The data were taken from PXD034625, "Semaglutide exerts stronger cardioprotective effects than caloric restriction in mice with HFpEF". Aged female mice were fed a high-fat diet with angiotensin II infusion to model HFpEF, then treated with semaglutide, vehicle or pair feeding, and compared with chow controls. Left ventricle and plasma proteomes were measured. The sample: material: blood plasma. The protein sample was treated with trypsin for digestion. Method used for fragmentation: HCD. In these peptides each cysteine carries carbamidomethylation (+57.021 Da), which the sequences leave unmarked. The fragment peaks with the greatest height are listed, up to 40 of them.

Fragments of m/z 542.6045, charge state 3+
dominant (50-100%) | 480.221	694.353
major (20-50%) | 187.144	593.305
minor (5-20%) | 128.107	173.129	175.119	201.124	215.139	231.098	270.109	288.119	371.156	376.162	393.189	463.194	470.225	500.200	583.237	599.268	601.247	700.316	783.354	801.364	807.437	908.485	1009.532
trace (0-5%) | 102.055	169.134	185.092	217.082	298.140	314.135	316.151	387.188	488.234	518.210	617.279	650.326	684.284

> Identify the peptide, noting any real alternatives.
VTDATETTITISW[+31.9898]R
Confidence in the match: highly likely, 90%

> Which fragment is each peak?
102.055 imm. E
173.129 a2
175.119 y1
187.144 internal TI-CO
201.124 b2
215.139 internal TI
217.082 internal TD
231.098 internal TE
270.109 internal TDA-H2O
288.119 internal TDA
298.140 b3-H2O
316.151 b3
376.162 y2-NH3
387.188 b4
393.189 y2
463.194 y3-NH3
470.225 b5-H2O
480.221 y3
488.234 b5
593.305 y4
599.268 b6-H2O
617.279 b6
694.353 y5
700.316 b7-H2O
801.364 b8-H2O
807.437 y6
908.485 y7
1009.532 y8